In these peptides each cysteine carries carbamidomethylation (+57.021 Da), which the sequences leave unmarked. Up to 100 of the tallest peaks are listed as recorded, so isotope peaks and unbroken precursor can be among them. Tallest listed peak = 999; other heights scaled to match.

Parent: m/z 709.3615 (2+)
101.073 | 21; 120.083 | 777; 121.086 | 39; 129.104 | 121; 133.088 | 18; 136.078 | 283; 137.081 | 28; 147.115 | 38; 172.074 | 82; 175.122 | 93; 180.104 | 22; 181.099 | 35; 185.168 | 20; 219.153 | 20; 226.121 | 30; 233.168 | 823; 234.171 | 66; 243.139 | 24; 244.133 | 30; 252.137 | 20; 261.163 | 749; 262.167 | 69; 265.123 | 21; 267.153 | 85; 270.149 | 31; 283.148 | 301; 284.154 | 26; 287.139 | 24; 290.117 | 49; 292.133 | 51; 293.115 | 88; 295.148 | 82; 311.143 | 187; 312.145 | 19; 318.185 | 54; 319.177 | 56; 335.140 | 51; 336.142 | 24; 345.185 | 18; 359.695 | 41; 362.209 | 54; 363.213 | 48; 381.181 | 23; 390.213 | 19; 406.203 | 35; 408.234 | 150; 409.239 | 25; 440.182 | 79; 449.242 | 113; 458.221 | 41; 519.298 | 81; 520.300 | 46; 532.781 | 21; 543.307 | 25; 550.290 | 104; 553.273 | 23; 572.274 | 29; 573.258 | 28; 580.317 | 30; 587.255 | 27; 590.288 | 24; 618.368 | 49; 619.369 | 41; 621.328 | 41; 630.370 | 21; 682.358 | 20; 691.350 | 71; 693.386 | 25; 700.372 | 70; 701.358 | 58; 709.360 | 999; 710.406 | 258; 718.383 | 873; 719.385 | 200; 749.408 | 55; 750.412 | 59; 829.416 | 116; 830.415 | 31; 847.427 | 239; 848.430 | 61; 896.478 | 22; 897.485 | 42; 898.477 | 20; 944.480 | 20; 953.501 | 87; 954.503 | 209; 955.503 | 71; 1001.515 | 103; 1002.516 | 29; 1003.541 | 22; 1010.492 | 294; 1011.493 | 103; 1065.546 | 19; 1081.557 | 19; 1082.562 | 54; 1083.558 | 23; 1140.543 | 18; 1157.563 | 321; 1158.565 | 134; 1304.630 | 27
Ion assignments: {"147.12": "y1 +K", "362.21": "y3 +TN", "449.24": "y4 +S", "550.29": "y5 +T", "621.33": "y6 +A", "718.38": "y7 +P", "359.70": "y7++", "847.43": "y8 +E", "1010.49": "y9 +Y", "1304.63": "y11 +FF", "261.16": "b2 +LF", "408.23": "b3 +F", "1157.56": "b10", "129.10": "y1-H2O", "244.13": "y2-NH3", "345.19": "y3-NH3", "700.37": "y7-H2O", "701.36": "y7-NH3", "829.42": "y8-H2O", "1140.54": "y10-NH3", "233.17": "a2", "709.36": "parent++", "252.14": "PAT-H2O internal", "265.12": "YE-CO internal", "267.15": "FF-CO internal", "270.15": "PAT internal", "283.15": "FY-CO internal", "293.12": "YE internal", "295.15": "FF internal", "311.14": "FY internal", "572.27": "PATSTN internal", "587.26": "FFYE internal", "120.08": "imm. F", "136.08": "imm. Y", "121.09": "imm. F iso1", "137.08": "imm. Y iso1", "234.17": "a2 iso1", "262.17": "b2 iso1", "284.15": "FY-CO internal iso1", "312.15": "FY internal iso1", "409.24": "b3 iso1", "719.39": "y7 iso1", "830.42": "y8-H2O iso1", "848.43": "y8 iso1", "1011.49": "y9 iso1", "1158.57": "b10 iso1"}
Candidates:
1. LFFYEPATSTNK | 99%
Modifications: none; Molecular formula: C67H96N14O20; Theoretical neutral mass: 1416.6925 Da; Precursor error: +11.2 ppm; Intensity explained: 76%; Bonds covered: 11 of 11; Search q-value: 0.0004; Protein match: YceG-like family protein (CKN69_12285, A0A7Z8G4D5); Residues: 25-36; Measured neutral mass: 1416.708 Da
Probable second peptide in the scan: GNYQGFMVSIGSR (2+, m/z 708.35): b2 172.07, y1 175.12, y3 319.18, b3 335.14, y5 519.30, y6 618.37, y7 749.41, y8 896.48, y9 953.50, y10 1081.56

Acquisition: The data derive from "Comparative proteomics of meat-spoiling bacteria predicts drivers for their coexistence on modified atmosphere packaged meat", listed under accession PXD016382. Experimental condition: material: bacterial cells; medium: meat simulation medium; time: exponential growth phase. Peptides were produced with trypsin as the protease. MS instrument: Q Exactive HF-X | fragmentation: HCD.